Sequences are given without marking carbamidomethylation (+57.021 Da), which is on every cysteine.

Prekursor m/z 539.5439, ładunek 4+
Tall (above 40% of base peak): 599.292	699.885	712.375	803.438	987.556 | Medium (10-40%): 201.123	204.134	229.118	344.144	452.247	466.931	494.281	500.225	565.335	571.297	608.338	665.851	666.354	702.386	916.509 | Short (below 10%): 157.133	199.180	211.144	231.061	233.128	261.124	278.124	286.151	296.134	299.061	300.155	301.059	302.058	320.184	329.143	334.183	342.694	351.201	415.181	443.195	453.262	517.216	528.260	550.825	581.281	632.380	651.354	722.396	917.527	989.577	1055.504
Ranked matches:
1. ASHFGVILDDIALTHLTFGK 99%
Modifications: none
Share of listed intensity explained: 81%
Backbone bonds with an ion: 17 of 19
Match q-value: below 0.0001
Protein: Prohibitin (NEZAVI_LOCUS5665, A0A9P0H4R4)
Organism: Nezara viridula
Residues whose order the peaks leave open: A1-S2, G19-K20
Assigned peaks: y2 = 204.13 | y3 = 351.20 | y4 = 452.25 | y5 = 565.34 | y6 = 702.39 | y7 = 803.44 | y8 = 916.51 | y9 = 987.56 | y9(2+) = 494.28 | y10(2+) = 550.83 | y11(2+) = 608.34 | y12(2+) = 665.85 | y13(2+) = 722.40 | y18(3+) = 666.35 | b3 = 296.13 | b4 = 443.20 | b5 = 500.23 | b6 = 599.29 | b6(2+) = 300.16 | b7 = 712.38 | b10 = 1055.50 | b10(2+) = 528.26 | b18(3+) = 651.35 | y6-18(2+) = 342.69 | b3-18 = 278.12 | b6-18 = 581.28 | a6 = 571.30 | internal LD-28 = 201.12 | internal LD = 229.12 | internal DD = 231.06 | internal LDD = 344.14 | internal DDIA = 415.18

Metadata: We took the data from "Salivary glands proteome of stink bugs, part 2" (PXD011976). The sample was sourced from Nezara viridula. Sample details: material: salivary glands; sex and stage: mature female; extract: soluble protein extract, trypsin digest. Protein digestion was performed with trypsin. Mass spectrometer used: Q Exactive Plus.